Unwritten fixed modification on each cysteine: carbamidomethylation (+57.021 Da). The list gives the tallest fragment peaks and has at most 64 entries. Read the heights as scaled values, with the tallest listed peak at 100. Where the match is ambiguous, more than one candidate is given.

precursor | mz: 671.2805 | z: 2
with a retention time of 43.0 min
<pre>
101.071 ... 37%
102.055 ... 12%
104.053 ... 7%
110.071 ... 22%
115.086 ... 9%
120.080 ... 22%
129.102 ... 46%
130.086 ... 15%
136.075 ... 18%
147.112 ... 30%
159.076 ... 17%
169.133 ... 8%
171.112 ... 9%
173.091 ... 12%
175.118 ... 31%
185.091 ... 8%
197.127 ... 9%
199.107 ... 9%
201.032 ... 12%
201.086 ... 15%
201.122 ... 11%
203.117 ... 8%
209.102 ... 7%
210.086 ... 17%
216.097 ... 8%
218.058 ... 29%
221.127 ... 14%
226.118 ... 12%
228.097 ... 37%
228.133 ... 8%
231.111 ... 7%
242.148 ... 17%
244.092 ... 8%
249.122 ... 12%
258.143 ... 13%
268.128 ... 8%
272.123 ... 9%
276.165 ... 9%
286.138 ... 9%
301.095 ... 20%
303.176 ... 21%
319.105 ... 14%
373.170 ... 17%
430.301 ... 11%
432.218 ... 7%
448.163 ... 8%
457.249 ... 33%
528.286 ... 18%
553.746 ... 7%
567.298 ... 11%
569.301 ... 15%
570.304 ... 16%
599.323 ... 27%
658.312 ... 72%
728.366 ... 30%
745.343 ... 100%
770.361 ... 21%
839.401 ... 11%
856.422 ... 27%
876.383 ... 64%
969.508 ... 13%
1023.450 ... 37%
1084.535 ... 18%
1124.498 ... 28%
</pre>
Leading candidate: GCTFMSPEEQR
Assignment confidence: 99%
Chemical formula: C54H84N16O20S2
Theoretical neutral mass: 1340.5489 Da
Share of listed intensity explained: 42%
Cleavages seen: 8 of 10
Source protein: Tripartite motif containing 25 (trim25, A0A671TFY1)
Organism: Sparus aurata
Neutral mass: 1340.546 Da
Stretches of unproven order: G1-C2, P7-E8
Identified fragments:
101.071 Q immonium
102.055 E immonium
104.053 M immonium
120.080 F immonium
175.118 y1
218.058 b2
301.095 b3-H2O
303.176 y2
319.105 b3
432.218 y3
448.163 b4-H2O
553.746 y9-H2O++
658.312 y5
745.343 y6
876.383 y7
1023.450 y8
1124.498 y9

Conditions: The sample was sourced from Sparus aurata. Conditions of this sample: material: skin mucus; treatment: hypoxia. Enzyme used for proteolysis: trypsin. Spectra were acquired on Q Exactive.